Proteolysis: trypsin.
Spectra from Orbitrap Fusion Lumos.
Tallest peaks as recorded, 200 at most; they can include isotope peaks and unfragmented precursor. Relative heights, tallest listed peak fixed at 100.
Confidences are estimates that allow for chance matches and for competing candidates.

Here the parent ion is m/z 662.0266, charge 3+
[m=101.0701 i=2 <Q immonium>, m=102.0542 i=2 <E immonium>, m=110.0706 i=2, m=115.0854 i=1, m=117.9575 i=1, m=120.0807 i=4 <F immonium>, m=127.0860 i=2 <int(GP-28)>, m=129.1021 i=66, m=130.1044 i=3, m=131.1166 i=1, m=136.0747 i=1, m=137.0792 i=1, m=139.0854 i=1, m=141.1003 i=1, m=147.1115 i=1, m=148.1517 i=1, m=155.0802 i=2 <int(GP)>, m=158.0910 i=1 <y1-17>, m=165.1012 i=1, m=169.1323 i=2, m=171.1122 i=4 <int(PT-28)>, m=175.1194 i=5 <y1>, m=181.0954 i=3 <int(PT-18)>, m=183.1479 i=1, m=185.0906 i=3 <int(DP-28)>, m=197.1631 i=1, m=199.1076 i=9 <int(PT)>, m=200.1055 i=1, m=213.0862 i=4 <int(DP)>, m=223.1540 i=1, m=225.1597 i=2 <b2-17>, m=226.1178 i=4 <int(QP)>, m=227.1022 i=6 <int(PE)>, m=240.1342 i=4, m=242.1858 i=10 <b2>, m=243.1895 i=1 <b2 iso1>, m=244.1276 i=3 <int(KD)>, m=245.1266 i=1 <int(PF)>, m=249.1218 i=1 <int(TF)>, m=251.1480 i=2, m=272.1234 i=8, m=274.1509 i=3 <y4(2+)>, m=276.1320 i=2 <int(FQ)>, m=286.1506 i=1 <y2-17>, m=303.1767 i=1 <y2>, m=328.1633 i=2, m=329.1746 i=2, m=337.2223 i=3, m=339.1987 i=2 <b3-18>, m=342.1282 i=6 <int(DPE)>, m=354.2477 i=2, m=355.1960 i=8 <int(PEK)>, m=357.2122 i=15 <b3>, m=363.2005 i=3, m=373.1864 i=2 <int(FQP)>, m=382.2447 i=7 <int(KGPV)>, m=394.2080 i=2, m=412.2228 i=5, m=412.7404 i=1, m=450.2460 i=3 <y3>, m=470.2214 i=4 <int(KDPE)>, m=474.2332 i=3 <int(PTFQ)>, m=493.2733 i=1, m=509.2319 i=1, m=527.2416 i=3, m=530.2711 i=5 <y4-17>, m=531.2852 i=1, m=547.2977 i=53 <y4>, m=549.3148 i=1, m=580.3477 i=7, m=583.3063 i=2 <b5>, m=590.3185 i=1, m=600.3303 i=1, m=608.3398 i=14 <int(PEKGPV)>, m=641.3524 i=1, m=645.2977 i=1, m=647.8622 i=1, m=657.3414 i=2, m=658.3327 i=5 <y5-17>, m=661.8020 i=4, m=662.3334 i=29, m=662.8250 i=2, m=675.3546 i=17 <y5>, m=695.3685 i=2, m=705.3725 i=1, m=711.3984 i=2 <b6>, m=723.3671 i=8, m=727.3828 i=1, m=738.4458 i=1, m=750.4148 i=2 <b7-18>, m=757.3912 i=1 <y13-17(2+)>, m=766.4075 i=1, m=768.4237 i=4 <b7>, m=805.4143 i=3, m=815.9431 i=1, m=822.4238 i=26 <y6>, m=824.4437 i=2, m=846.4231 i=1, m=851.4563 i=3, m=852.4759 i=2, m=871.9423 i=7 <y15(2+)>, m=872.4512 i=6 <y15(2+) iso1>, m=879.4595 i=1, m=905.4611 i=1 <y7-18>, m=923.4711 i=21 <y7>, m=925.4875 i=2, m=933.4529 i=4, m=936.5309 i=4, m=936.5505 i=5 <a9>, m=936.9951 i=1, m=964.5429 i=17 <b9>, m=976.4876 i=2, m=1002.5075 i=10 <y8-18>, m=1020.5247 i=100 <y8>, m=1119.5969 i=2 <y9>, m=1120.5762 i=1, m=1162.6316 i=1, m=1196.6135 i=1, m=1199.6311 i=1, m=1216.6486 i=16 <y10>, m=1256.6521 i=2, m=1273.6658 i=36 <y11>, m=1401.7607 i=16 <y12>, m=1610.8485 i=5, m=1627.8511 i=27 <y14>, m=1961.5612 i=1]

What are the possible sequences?
LKDPEKGPVPTFQPFQR
Certainty: secure, 99%

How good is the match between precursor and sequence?
Referenced to the computed m/z of 662.0265, the error is +0.1 ppm.

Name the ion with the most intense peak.
The ion at m/z 1020.5247 is y8, corresponding to the last 8 residues (PTFQPFQR), charge 1+.